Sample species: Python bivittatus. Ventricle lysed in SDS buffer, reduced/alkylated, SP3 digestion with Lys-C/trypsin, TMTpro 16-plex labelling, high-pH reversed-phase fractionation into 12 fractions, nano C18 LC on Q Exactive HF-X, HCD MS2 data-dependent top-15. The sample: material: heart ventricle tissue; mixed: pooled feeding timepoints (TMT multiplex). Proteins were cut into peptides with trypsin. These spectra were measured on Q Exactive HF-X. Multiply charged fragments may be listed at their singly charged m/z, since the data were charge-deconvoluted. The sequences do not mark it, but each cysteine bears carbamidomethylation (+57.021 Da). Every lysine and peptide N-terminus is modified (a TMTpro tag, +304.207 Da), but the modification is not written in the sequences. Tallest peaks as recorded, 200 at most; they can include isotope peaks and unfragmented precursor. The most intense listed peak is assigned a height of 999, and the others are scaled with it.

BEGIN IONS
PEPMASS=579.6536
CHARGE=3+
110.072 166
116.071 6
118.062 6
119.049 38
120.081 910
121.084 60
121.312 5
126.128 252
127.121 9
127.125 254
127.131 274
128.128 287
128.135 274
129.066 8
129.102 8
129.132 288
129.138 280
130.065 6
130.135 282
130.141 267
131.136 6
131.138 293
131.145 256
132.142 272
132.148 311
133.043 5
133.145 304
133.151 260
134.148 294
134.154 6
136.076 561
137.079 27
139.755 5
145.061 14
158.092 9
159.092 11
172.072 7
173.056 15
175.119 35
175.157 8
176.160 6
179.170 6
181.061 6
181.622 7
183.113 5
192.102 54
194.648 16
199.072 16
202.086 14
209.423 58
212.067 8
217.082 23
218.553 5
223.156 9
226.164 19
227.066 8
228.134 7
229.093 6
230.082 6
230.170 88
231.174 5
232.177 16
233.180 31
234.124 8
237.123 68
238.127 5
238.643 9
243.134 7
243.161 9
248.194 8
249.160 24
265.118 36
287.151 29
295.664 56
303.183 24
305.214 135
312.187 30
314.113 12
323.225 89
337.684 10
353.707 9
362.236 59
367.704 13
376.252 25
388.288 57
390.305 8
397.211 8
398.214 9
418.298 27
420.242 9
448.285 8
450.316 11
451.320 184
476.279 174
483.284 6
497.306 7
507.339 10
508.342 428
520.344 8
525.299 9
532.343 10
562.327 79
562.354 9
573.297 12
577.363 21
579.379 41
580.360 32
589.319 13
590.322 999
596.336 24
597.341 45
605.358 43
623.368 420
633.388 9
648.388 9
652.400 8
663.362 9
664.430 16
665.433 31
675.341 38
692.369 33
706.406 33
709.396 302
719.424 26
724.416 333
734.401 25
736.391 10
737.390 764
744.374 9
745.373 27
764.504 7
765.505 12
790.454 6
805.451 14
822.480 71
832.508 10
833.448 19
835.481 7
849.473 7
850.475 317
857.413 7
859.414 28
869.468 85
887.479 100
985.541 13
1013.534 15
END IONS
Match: GNNFLYTN[Deamidated]GK (confidence 99%)
Modified residues: deamidation on N8; Formula: C66[13C]14H123N15[15N]4O23; Theoretical neutral mass: 1735.9390 Da; Source protein: WD repeat-containing protein 1 (WDR1, A0A9F3QVT1); Taxon: Python bivittatus; Order not fixed by the main ion series: none
Interpreted peaks:
- 590.322: b3
- 120.081: imm F
- 737.390: b4
- 136.076: imm Y
- 508.342: y2
- 623.368: y3
- 724.416: y4
- 850.475: b5
- 132.148: reporter ion
- 133.145: reporter ion
- 709.396: a4
- 134.148: reporter ion
- 131.138: reporter ion
- 129.132: reporter ion
- 128.128: reporter ion
- 130.135: reporter ion
- 129.138: reporter ion
- 127.131: reporter ion
- 128.135: reporter ion
- 132.142: reporter ion
- 130.141: reporter ion
- 133.151: reporter ion
- 131.145: reporter ion
- 127.125: reporter ion
- 126.128: reporter ion
- 451.320: y1
- 476.279: b2
- 305.214: tag ion
- 887.479: y5
- 869.468: y5-18
- 562.327: a3
- 822.480: a5
- 237.123: internal YT-28
- 121.084: imm F 13C
- 362.236: b1
- 605.358: y3-18
- 265.118: internal YT
- 706.406: y4-18
- 312.187: y3^2
- 137.079: imm Y 13C
- 217.082: internal TN[Deamidated]
- 833.448: b5-17
- 226.164: y1^2
- 199.072: internal TN[Deamidated]-18
- 1013.534: b6
- 173.056: internal N[Deamidated]G
- 145.061: internal N[Deamidated]G-28
- 985.541: a6
- 573.297: b3-17
- 127.121: reporter ion
- 353.707: y4-18^2
- 448.285: a2
- 134.154: reporter ion
- 131.136: reporter ion
- 229.093: internal NN
- 238.127: internal YT-28 13C